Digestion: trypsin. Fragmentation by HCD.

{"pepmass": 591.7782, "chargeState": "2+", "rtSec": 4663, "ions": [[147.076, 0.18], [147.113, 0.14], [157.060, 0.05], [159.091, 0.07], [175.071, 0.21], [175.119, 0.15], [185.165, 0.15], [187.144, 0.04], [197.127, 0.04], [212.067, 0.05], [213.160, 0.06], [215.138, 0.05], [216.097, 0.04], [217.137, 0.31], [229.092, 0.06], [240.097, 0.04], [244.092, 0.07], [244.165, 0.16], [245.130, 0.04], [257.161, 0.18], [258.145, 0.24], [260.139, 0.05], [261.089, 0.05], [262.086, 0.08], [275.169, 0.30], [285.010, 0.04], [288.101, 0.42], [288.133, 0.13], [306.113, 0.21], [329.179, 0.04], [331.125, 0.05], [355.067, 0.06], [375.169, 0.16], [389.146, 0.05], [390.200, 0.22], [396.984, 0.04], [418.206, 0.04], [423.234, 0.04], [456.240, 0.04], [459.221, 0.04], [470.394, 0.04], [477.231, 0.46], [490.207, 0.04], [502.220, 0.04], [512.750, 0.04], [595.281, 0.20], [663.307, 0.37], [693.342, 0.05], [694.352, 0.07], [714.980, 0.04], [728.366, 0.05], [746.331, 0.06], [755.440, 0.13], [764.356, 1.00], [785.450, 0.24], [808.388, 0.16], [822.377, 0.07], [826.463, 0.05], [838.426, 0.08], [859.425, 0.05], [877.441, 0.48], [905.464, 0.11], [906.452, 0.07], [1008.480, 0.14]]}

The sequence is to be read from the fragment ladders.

The precursor sits at m/z 591.7782 with charge 2+, so the neutral mass is 1181.542 Da.

The y ladder begins at 19.018 (water plus a proton) and is read from the C-terminus:
y1 147.113: +128.095 = K
y2 275.169: +128.056 = Q
y3 390.200: +115.031 = D
y4 477.231: +87.031 = S
y5 663.307: +186.076 = W
y6 764.356: +101.049 = T
y7 877.441: +113.085 = L/I
y8 1008.480: +131.039 = M
Going from the last y ion to the whole peptide (MH+): 174.07 = a mass that would fit S + S

b series, read from the N-terminus, starting from a proton (1.007):
b2 175.071: +174.064 = a mass that would fit S + S
b3 306.113: +131.042 = M

Partial sequence: <174.064>MLTWSDQK. Read L as L or I.

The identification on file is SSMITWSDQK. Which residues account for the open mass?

Gap 174.064 -> SS (174.064)
Whole peptide: calculated 1181.539 Da, measured 1181.542.

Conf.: confident, 99%
Labelled peaks: 764.356 y6 | 877.441 y7 | 477.231 y4 | 288.101 b3-H2O | 663.307 y5 | 217.137 int MI-CO | 275.169 y2 | 258.145 y2-NH3 | 390.200 y3 | 306.113 b3 | 175.071 b2 | 147.076 a2 | 257.161 y2-H2O | 375.169 int TWS | 147.113 y1 | 1008.480 y8 | 288.133 int TW | 159.091 immonium W | 244.092 int DQ | 215.138 int IT | 389.146 int WSD | 260.139 int TW-CO | 859.425 y7-H2O | 157.060 b2-H2O | 331.125 int SDQ | 197.127 int IT-H2O | 245.130 int MI | 216.097 int DQ-CO | 459.221 y4-H2O | 187.144 int IT-CO